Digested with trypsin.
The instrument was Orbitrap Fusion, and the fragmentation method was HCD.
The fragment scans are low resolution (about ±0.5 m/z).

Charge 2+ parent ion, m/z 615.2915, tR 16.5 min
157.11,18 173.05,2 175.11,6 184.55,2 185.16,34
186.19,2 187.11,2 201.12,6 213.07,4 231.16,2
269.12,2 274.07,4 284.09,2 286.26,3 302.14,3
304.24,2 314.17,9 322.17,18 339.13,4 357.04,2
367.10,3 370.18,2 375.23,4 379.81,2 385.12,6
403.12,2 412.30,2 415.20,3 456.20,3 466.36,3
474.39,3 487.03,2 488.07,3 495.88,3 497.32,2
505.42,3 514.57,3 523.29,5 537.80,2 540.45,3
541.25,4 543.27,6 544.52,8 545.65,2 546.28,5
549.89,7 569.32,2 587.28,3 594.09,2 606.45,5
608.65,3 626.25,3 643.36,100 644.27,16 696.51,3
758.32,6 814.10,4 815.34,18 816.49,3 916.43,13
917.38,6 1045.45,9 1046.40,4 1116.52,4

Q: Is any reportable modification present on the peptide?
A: None to report.

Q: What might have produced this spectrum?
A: IAETGDPGNAER
Reliability: 99%

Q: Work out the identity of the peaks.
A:
y(1) +R 175.11
y(2) +E 304.24
y(3) +A 375.23
y(5) +GN 546.28
y(6) +P 643.36
y(6)++ 322.17
y(7) +D 758.32
y(7)++ 379.81
y(8) +G 815.34
y(9) +T 916.43
y(10) +E 1045.45
y(10)++ 523.29
y(11) +A 1116.52
b(2) +IA 185.16
b(3) +E 314.17
b(4) +T 415.20
b(6) +GD 587.28
y(6)-NH3 626.25
b(6)-H2O 569.32
a(2) or y(1)-H2O 157.11
y(6) M+1 644.27
y(8) M+1 816.49
y(9) M+1 917.38
y(10) M+1 1046.40

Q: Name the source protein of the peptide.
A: AAA family ATPase (HKX05_07020, A0A7Y7URH0, Sphingomonas sanguinis), residues 235 to 246; it is shared, with other genes numbering 2.

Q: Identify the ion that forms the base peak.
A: m/z 643.36 = y(6); the last 6 residues (PGNAER), charge 1+.